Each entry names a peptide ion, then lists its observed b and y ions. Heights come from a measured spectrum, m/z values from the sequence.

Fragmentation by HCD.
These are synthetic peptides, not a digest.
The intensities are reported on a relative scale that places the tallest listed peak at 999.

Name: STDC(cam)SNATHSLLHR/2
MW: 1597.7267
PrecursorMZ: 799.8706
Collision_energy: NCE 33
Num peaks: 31
175.12 839 y1
189.09 210 b2
304.11 190 b3
312.18 769 y2
425.26 519 y3
464.14 140 b4
467.76 30 y8++
524.79 110 y9++
538.35 330 y4
551.18 50 b5
568.30 230 y10++
625.38 909 y5
648.32 959 y11++
665.22 50 b6
705.83 699 y12++
712.81 20 b13++
736.26 170 b7
756.35 150 y13++
762.44 999 y6
837.30 60 b8
863.48 929 y7
934.52 649 y8
974.36 170 b9
1048.56 500 y9
1061.40 160 b10
1135.60 539 y10
1174.48 150 b11
1287.56 210 b12
1295.63 150 y11
1410.65 180 y12
1424.62 140 b13

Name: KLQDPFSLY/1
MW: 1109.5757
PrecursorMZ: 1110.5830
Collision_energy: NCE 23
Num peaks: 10
370.24 30 b3
485.27 929 b4
582.32 10 b5
626.32 430 y5
729.39 140 b6
741.35 100 y6
816.43 180 b7
869.40 80 y7
929.51 999 b8
982.49 70 y8

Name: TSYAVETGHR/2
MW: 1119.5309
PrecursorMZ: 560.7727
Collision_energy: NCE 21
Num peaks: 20
175.12 100 y1
189.09 220 b2
312.18 50 y2
349.68 20 y6++
352.15 250 b3
369.20 170 y3
385.20 40 y7++
423.19 410 b4
466.73 999 y8++
470.25 310 y4
510.25 230 y9++
522.26 190 b5
599.29 819 y5
651.30 70 b6
698.36 719 y6
752.35 40 b7
769.40 709 y7
932.46 400 y8
946.43 60 b9
1019.49 20 y9

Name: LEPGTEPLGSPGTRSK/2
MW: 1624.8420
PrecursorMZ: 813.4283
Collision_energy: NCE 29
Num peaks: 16
243.13 50 b2
500.28 40 y10++
615.33 10 y12++
627.30 30 b6
643.84 10 y13++
645.37 100 y6
692.36 999 y14++
732.40 20 y7
756.89 10 y15++
789.42 70 y8
902.51 20 y9
999.56 330 y10
1128.60 40 y11
1229.65 20 y12
1286.67 20 y13
1383.72 80 y14

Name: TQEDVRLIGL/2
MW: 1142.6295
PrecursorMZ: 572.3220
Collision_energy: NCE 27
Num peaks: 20
132.10 50 y1
189.12 150 y2
230.11 420 b2
302.21 20 y3
359.16 50 b3
365.18 50 b6++
421.72 110 b7++
474.18 20 b4
478.26 30 b8++
506.77 10 b9++
521.80 30 y9++
571.39 90 y5
670.46 210 y6
729.35 50 b6
785.49 240 y7
842.44 140 b7
914.53 999 y8
955.52 140 b8
1012.54 40 b9
1042.59 30 y9

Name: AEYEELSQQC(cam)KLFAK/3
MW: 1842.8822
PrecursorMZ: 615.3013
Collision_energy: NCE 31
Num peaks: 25
147.11 220 y1
183.11 20 y3++
201.09 629 b2
218.15 250 y2
364.15 70 b3
365.22 190 y3
383.72 10 y6++
447.75 20 y7++
478.30 110 y4
493.19 70 b4
511.78 50 y8++
555.29 470 y9++
606.40 30 y5
611.83 420 y10++
676.36 649 y11++
740.88 609 y12++
766.43 140 y6
822.41 999 y13++
886.93 80 y14++
894.49 340 y7
950.41 100 b8
1022.55 80 y8
1109.58 260 y9
1222.66 70 y10
1351.70 50 y11

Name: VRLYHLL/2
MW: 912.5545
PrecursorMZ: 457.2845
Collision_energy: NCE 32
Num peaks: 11
132.10 50 y1
245.19 140 y2
256.18 40 b2
335.20 609 b5++
369.26 30 b3
382.24 30 y3
391.74 90 b6++
532.32 450 b4
658.39 10 y5
669.38 999 b5
782.47 20 b6

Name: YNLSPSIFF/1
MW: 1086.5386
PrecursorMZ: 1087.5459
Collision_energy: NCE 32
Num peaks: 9
278.11 999 b2
313.15 320 y2
391.20 400 b3
478.23 240 b4
575.28 60 b5
610.32 430 y5
662.31 60 b6
697.36 40 y6
775.40 50 b7

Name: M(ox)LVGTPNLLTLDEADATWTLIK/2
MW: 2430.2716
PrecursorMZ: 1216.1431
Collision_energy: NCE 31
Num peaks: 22
147.11 40 y1
260.20 110 y2
261.13 699 b2
360.20 999 b3
373.28 110 y3
417.22 50 b4
474.33 170 y4
518.26 160 b5
660.41 160 y5
761.46 120 y6
832.49 220 y7
842.44 40 b8
947.52 100 y8
957.51 40 y17++
1018.56 100 y9
1147.60 190 y10
1262.63 210 y11
1375.71 140 y12
1476.76 300 y13
1589.84 120 y14
1702.93 40 y15
1914.02 150 y17